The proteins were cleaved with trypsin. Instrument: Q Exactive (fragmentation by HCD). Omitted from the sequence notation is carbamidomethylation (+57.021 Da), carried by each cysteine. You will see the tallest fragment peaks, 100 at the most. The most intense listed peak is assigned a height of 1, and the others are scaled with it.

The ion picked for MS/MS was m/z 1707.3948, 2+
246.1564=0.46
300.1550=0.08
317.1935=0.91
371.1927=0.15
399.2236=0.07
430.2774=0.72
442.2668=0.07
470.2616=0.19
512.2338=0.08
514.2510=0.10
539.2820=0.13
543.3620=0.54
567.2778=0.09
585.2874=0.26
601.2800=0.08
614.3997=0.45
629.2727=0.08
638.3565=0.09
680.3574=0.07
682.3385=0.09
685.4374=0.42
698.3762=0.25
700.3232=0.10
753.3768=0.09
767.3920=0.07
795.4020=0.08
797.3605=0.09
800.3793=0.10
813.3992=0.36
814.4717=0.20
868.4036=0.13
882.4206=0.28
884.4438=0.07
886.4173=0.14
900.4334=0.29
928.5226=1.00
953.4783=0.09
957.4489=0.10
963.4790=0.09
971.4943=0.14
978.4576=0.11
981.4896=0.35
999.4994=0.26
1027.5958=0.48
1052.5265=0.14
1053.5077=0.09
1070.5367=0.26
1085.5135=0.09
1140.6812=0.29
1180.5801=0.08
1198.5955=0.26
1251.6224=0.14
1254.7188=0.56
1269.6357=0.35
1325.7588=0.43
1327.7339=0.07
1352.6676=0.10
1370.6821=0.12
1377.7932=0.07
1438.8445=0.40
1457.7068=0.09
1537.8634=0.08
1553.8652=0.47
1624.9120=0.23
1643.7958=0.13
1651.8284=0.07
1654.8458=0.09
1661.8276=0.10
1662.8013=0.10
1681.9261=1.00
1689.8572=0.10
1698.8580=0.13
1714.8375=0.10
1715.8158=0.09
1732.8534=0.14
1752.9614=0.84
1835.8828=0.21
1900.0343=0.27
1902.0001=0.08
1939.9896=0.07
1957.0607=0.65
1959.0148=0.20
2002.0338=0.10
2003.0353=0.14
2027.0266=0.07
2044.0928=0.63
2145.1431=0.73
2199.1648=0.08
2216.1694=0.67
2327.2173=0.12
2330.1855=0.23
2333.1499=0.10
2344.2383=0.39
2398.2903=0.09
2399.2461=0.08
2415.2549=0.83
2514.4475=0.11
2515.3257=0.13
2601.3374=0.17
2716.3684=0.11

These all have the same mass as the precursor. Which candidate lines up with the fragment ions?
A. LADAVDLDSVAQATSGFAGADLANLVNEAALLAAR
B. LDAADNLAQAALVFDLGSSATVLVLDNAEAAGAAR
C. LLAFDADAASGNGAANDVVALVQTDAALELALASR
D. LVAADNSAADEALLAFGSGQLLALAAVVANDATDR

A
In terms of matched b and y ions, the counts are 38 for A, 5 for B, 0 for C and 4 for D.

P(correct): 90%
Ion assignments: y2 at 246.1564, b3 at 300.1550, y3 at 317.1935, b4 at 371.1927, int AVDL at 399.2236, y4 at 430.2774, a5 at 442.2668, b5 at 470.2616, y5 at 543.3620, b6-H2O at 567.2778, b6 at 585.2874, y6 at 614.3997, b7-H2O at 680.3574, y7 at 685.4374, b7 at 698.3762, b8 at 813.3992, y8 at 814.4717, b9-H2O at 882.4206, b9 at 900.4334, y9 at 928.5226, b10-H2O at 981.4896, b10 at 999.4994, y10 at 1027.5958, b11-H2O at 1052.5265, b11 at 1070.5367, y11 at 1140.6812, b12-H2O at 1180.5801, b12 at 1198.5955, b13-H2O at 1251.6224, y12 at 1254.7188, b13 at 1269.6357, y13 at 1325.7588, b14-H2O at 1352.6676, b14 at 1370.6821, y14 at 1438.8445, b15 at 1457.7068, y15 at 1553.8652, y16 at 1624.9120, b17-H2O at 1643.7958, y17 at 1681.9261, p-NH3++ at 1698.8580, b18-H2O at 1714.8375, b18-NH3 at 1715.8158, b18 at 1732.8534, y18 at 1752.9614, y19 at 1900.0343, y20 at 1957.0607, y21 at 2044.0928, y22 at 2145.1431, y23 at 2216.1694, y24-NH3 at 2327.2173, y24 at 2344.2383, y25 at 2415.2549